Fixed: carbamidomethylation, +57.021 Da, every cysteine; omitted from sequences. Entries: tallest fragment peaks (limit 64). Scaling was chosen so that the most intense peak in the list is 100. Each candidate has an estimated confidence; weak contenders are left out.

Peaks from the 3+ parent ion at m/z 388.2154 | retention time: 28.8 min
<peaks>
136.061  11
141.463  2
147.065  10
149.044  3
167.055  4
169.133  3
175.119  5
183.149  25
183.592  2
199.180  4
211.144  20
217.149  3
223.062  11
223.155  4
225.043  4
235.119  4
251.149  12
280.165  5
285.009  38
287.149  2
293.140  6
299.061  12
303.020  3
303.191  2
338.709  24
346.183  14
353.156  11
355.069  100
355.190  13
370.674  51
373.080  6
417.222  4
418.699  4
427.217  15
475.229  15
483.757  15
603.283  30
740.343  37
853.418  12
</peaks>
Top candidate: VPLIHQEGNR
Estimated probability: 99%
Other candidates: none close
Mods: none
Molecular formula: C50H83N17O15
Precursor mass error: -0.9 ppm
Share of listed intensity explained: 40%
Species: Homo sapiens
Order not shown by the fragments: G8-N9
Fragment annotation:
| m/z | ion |
|---|---|
| 370.674 | y6++ |
| 740.343 | y6+ |
| 603.283 | y5+ |
| 483.757 | y8++ |
| 475.229 | y4+ |
| 427.217 | y7++ |
| 346.183 | y3+ |
| 355.190 | y9+++ |
| 853.418 | y7+ |
| 293.140 | y5-H2O++ |
| 175.119 | y1+ |
| 418.699 | y7-NH3++ |
| 169.133 | a2+ |

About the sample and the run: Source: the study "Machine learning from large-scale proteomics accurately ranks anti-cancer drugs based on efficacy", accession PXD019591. The sample comes from Homo sapiens. The sample: material: cancer cell line. Digestion enzyme: trypsin. Acquisition instrument: Q Exactive Plus.